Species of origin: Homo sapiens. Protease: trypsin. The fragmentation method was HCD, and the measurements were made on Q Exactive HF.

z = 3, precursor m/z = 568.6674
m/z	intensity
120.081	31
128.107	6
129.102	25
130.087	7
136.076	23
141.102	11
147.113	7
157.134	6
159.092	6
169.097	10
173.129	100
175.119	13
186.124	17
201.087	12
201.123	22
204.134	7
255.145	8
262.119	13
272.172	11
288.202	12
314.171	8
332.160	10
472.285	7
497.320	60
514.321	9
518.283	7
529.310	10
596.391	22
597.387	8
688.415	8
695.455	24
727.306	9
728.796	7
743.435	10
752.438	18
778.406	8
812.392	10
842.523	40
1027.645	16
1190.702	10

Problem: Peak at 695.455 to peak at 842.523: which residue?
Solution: The residue matching the gap of 147.068 is phenylalanine (F), residue mass 147.068.

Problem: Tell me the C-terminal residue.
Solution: Arginine [R].

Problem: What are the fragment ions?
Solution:
y1 +R 175.12
y2 +P 272.17
y4 +PK 497.32
y5 +V 596.39
y6 +V 695.46
y7 +F 842.52
y8 +K(+57.02) 1027.65
y8^2 514.32
y9 +Y 1190.70
y12^2 +EAL 752.44
b2 +TV 201.12
y2-NH3 255.15
y12-H2O^2 743.44
a2 173.13
internal-EA 201.09
internal-EAL 314.17
F immonium 120.08
Y immonium 136.08

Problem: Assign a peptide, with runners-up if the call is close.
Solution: TVEALYK(+57.02)FVVPKPR 0.90

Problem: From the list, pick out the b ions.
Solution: b2.

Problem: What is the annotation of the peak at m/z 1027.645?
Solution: m/z 1027.645 is assigned as y8, that is, the last 8 residues (KFVVPKPR), charge 1+.